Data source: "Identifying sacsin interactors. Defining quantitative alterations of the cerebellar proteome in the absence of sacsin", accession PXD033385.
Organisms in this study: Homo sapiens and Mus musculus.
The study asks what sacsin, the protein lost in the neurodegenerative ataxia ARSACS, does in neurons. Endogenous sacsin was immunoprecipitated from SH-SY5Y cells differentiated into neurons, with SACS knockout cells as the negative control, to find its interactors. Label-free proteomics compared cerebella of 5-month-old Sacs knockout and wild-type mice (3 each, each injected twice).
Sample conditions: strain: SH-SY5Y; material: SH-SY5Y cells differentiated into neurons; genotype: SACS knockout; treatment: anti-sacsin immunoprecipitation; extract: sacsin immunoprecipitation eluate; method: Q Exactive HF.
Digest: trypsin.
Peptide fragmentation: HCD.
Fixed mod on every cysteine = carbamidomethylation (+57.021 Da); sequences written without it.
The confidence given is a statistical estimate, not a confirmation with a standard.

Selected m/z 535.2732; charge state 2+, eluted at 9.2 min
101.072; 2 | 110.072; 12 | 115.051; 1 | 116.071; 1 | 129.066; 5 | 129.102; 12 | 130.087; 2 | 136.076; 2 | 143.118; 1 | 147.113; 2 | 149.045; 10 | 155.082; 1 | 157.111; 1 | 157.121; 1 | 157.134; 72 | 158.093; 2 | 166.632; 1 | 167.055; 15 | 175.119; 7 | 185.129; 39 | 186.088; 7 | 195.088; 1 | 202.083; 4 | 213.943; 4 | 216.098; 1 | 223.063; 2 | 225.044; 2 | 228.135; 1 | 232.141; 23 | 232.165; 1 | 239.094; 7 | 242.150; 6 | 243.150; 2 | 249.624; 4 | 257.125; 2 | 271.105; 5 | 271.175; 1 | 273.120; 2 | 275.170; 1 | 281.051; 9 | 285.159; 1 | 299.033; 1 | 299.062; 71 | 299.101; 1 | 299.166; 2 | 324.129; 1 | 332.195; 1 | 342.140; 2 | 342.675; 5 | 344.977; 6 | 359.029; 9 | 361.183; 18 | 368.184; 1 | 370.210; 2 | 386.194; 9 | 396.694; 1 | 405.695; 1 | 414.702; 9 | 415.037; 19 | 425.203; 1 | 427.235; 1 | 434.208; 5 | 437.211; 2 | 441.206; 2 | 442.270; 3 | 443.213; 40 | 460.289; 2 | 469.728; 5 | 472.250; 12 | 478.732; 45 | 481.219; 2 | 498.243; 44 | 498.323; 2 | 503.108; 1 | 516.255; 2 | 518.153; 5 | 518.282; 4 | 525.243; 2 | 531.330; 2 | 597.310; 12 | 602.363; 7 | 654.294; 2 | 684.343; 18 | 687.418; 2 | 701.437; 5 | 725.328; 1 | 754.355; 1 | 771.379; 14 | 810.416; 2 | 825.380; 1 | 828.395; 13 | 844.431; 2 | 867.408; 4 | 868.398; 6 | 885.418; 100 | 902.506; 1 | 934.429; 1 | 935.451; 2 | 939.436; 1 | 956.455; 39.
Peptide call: LAGGSSVHEGR (very high, 99%)
Formula: C43H72N16O16
Calculated monoisotopic mass: 1068.5312 Da
Mass error: +0.6 ppm
Bonds covered: 10 of 10
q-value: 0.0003
Source protein: Neurotrypsin (PRSS12, P56730)
Position in protein: 282-292
Residues the ladder does not order: none
Fragment matches: 175.119 [y1] | 232.141 [y2] | 361.183 [y3] | 498.243 [y4] | 597.310 [y5] | 684.343 [y6] | 342.675 [y6++] | 771.379 [y7] | 386.194 [y7++] | 828.395 [y8] | 414.702 [y8++] | 885.418 [y9] | 443.213 [y9++] | 956.455 [y10] | 478.732 [y10++] | 185.129 [b2] | 242.150 [b3] | 158.093 [y1-NH3] | 481.219 [y4-NH3] | 754.355 [y7-NH3] | 405.695 [y8-H2O++] | 867.408 [y9-H2O] | 868.398 [y9-NH3] | 434.208 [y9-H2O++] | 939.436 [y10-NH3] | 469.728 [y10-H2O++] | 157.134 [a2] | 101.072 [internal-AG-CO] | 115.051 [internal-GG] | 129.066 [internal-AG] | 186.088 [internal-AGG] | 202.083 [internal-GGS] | 273.120 [internal-AGGS] | 324.129 [internal-HEG] | 110.072 [immonium H]